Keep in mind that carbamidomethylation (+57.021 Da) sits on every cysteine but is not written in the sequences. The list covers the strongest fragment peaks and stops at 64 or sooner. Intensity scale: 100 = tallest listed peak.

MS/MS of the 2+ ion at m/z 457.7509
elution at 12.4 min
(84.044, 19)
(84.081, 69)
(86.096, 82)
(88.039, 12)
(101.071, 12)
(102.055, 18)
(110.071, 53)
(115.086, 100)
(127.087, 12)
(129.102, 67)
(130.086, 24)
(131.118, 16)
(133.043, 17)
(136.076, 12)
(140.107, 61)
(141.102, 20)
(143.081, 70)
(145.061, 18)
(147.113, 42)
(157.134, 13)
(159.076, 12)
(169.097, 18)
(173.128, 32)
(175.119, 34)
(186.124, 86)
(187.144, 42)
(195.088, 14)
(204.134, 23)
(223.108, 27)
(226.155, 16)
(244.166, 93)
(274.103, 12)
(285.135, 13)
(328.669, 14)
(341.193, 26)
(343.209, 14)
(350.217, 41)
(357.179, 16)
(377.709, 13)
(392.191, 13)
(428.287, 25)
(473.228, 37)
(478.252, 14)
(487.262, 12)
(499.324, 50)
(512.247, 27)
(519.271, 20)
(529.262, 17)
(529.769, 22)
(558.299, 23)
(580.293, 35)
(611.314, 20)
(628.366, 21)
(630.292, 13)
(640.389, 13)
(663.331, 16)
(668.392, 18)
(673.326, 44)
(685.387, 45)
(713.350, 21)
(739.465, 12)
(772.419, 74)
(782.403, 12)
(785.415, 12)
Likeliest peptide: AASGEAK[Propionyl]PK - 90%
Mods: propionylation on K7
Monoisotopic mass: 913.4869 Da
Error: +0.4 ppm
Explained intensity: 40%
Backbone bonds with an ion: 7 of 8
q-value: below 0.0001
Residues the ladder does not order: none
Fragment assignments: {"Imm-E-H2O": 84.044, "Imm-K-NH3": 84.081, "Imm-E": 102.055, "a2": 115.086, "y1-H2O": 129.102, "y1-NH3": 130.086, "b2": 143.081, "y1": 147.113, "y2-H2O": 226.155, "y2": 244.166, "int(SGE)": 274.103, "y7-H2O(2+)": 377.709, "y3": 428.287, "y4": 499.324, "y5": 628.366, "y6": 685.387, "y7": 772.419}

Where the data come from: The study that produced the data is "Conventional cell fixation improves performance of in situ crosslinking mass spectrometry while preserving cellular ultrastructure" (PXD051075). The study covers Escherichia coli and Homo sapiens. Recorded for this sample: strain: A549; material: cells; treatment: no fixation; dose: 1 mM labeling reagent; time: 30 min labeling; medium: Ham's F-12K with 10% FBS. Enzymatic digestion was performed using trypsin. Instrument: Orbitrap Eclipse, HCD.